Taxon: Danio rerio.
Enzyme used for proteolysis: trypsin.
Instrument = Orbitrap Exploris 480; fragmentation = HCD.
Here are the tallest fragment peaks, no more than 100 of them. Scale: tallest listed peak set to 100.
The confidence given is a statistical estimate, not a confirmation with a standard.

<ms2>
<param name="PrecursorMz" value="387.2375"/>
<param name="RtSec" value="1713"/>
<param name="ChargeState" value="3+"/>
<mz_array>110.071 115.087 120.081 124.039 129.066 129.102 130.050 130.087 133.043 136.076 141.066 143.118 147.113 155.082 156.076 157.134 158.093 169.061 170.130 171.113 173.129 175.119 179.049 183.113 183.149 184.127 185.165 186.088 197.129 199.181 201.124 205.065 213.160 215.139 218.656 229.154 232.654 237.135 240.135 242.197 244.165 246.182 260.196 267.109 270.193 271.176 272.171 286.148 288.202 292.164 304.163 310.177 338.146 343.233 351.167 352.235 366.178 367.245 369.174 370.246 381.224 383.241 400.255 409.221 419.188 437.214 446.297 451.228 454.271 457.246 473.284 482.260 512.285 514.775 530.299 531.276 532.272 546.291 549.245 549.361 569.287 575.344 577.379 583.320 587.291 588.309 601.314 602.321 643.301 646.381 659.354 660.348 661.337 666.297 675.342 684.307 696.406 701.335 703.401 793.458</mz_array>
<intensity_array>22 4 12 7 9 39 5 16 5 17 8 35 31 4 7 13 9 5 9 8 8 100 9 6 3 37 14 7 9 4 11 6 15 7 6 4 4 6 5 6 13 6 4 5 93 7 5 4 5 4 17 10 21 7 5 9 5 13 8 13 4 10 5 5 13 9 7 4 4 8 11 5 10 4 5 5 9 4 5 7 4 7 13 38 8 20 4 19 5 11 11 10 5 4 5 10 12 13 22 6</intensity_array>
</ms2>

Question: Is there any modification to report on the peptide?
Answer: Nope.

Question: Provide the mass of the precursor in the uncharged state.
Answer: 1158.691 Da, found by subtracting 1.00728 from the m/z and multiplying the difference by 3.

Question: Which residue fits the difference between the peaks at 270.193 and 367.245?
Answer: The two peaks differ by 97.052; this matches proline (P), residue mass 97.053.

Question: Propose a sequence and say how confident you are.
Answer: RIPPLAEHVK
Estimated confidence: 99%

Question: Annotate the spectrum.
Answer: imm. H = 110.07 | y1-H2O+ = 129.10 | y1-NH3+ = 130.09 | y1+ = 147.11 | b3-H2O++ = 175.12 | b3++ = 184.13 | y2-NH3+ = 229.15 | b4++ = 232.65 | a2+ = 242.20 | y2+ = 246.18 | b2+ = 270.19 | y5++ = 292.16 | internal AEH = 338.15 | internal EHV = 366.18 | b3+ = 367.25 | y3+ = 383.24 | internal AEHV = 437.21 | internal LAEH = 451.23 | y4+ = 512.29 | b5+ = 577.38 | y5+ = 583.32 | y6+ = 696.41 | y7+ = 793.46

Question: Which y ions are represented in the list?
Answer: y1, y2, y3, y4, y5, y6 and y7.